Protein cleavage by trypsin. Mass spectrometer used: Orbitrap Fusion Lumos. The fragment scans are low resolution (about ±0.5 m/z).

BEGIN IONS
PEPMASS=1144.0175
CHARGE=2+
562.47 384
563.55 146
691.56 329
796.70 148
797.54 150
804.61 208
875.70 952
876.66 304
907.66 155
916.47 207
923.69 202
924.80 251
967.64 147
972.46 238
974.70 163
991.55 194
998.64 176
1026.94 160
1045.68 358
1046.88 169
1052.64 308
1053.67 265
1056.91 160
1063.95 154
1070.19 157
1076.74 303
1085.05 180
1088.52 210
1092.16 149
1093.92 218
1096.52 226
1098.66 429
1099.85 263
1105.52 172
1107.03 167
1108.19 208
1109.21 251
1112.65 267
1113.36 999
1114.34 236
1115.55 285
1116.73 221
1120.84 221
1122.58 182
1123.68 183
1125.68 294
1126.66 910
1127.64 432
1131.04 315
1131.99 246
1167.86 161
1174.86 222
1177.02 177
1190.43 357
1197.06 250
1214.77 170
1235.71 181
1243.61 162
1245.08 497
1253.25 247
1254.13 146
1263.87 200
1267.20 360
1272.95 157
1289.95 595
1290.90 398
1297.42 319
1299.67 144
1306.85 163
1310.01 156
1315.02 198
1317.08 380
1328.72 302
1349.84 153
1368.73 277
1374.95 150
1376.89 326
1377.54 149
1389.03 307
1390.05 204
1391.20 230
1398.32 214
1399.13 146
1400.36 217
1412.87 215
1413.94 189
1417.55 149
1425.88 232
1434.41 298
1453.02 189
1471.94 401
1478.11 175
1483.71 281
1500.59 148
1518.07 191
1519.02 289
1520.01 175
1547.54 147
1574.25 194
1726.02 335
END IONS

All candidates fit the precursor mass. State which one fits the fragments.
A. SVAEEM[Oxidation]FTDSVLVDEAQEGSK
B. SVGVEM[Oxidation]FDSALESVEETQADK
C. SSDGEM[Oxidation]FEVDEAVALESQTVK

Answer: C

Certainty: very high, 99%
What each peak is:
y(5) 562.47
y(6) 691.56
y(7) 804.61
y(8) 875.70
y(9) 974.70
y(10) 1045.68
y(11) 1174.86
y(12) 1289.95
y(13) 1389.03
y(14) 1518.07
b(9) 998.64
b(10) 1113.36
b(13) 1412.87
b(14) 1483.71
b(16) 1726.02
y(5) M+1 563.55
y(8) M+1 876.66
b(10) M+1 1114.34
y(12) M+1 1290.90
y(13) M+1 1390.05
b(13) M+1 1413.94